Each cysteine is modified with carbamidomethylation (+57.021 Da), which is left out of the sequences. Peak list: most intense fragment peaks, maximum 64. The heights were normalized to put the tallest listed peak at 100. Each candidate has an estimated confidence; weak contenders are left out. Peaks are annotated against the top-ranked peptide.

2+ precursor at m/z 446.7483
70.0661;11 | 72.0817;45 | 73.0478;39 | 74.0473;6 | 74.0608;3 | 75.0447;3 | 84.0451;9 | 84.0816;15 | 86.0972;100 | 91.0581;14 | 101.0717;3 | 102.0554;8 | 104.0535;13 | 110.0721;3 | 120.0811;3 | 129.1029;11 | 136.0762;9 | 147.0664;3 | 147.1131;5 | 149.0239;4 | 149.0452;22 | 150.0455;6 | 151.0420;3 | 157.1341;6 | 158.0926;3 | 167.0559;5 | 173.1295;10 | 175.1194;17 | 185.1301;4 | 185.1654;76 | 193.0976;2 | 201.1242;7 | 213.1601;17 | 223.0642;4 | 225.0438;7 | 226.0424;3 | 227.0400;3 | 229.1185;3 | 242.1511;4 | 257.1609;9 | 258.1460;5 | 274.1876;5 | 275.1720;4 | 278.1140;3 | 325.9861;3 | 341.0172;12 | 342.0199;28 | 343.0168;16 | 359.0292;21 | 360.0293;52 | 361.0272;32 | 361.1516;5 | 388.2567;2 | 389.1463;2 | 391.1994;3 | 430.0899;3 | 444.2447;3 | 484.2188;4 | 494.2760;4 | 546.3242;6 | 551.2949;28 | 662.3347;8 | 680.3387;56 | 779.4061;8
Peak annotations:
ion	m/z
y1+	175.12
y2+	274.19
y4+	494.28
y5+	551.29
y6+	680.34
y7+	779.41
b2+	213.16
y1-NH3+	158.09
y2-NH3+	257.16
a2+	185.17
int VE-CO	201.12
int VE	229.12
int GGY	278.11
imm V	72.08
imm E-H2O	84.05
imm L/I	86.10
imm E	102.06
imm Y	136.08
Proposed peptide: LVEGGYVR
Estimated probability: 99%
Runners-up: n/a
Modified residues: none
Elemental formula: C40H65N11O12
Calculated monoisotopic mass: 891.4814 Da
Explained intensity: 49%
Source protein: glutamine--tRNA ligase (FUG_LOCUS477592, A0A2H3H353)
Species: Gibberella zeae
Precursor neutral mass: 891.482 Da
Stretches of unproven order: G5-Y6

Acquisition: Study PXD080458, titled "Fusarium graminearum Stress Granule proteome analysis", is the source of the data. Species: Fusarium graminearum. Stress granule-enriched fraction separated by SDS-PAGE; bands excised and trypsin digested; EASY-nLC-1000 with PepMap C18, 90 min gradient; Q Exactive, positive mode, data-dependent top-10 HCD. Protease used: trypsin. Analysis was carried out on Q Exactive.